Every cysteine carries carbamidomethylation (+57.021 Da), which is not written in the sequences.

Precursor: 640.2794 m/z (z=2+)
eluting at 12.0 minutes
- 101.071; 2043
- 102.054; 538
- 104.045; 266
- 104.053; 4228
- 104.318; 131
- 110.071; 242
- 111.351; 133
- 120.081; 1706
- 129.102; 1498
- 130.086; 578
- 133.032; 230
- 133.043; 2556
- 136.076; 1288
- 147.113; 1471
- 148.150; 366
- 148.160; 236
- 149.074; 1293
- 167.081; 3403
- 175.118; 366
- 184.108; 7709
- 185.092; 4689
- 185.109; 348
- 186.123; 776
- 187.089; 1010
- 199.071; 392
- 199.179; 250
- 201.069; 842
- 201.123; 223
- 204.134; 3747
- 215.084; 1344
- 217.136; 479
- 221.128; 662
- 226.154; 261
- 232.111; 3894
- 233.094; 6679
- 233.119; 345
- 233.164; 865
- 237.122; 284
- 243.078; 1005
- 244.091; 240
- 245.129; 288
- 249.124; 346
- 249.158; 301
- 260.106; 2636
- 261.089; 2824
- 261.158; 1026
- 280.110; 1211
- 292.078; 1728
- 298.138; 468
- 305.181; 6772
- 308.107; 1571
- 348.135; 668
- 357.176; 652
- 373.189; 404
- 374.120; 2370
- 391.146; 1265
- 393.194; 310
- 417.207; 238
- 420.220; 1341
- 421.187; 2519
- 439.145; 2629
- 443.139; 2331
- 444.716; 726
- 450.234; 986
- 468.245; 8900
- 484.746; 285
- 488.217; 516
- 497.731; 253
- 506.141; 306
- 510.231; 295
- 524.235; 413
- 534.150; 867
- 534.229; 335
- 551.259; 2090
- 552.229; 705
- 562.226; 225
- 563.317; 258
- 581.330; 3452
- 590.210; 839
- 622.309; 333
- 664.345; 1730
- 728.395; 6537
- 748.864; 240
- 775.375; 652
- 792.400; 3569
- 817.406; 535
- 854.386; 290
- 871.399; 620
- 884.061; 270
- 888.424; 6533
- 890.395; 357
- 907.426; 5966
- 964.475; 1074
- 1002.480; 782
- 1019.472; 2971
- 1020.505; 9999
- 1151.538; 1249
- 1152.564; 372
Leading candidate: EMMCFIYTGK (0.99)
Mods: only the fixed ones; Elemental formula: C56H86N12O16S3; Theoretical neutral mass: 1278.5447 Da; Error: -0.3 ppm; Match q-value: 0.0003; Neutral mass: 1278.544 Da
Ions assigned: 147.11 y1, 204.13 y2, 305.18 y3, 468.25 y4, 581.33 y5, 728.40 y6, 888.42 y7, 444.72 y7(2+), 1019.47 y8, 510.23 y8(2+), 261.09 b2, 129.10 y1-18, 130.09 y1-17, 186.12 y2-18, 450.23 y4-18, 563.32 y5-18, 871.40 y7-17, 243.08 b2-18, 374.12 b3-18, 534.15 b4-18, 102.05 a1, 233.09 a2, 233.16 int. FI-28, 261.16 int. FI, 280.11 int. CF-28, 292.08 int. MC, 308.11 int. CF, 421.19 int. CFI, 439.15 int. MCF, 552.23 int. MCFI, 104.05 M immonium, 120.08 F immonium, 133.04 C(cam) immonium, 136.08 Y immonium

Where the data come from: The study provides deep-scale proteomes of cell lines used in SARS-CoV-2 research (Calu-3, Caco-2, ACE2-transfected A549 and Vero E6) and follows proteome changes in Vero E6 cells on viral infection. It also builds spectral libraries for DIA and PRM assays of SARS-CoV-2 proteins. Enzyme used for proteolysis: trypsin. Mass spectrometer used: Orbitrap Fusion Lumos.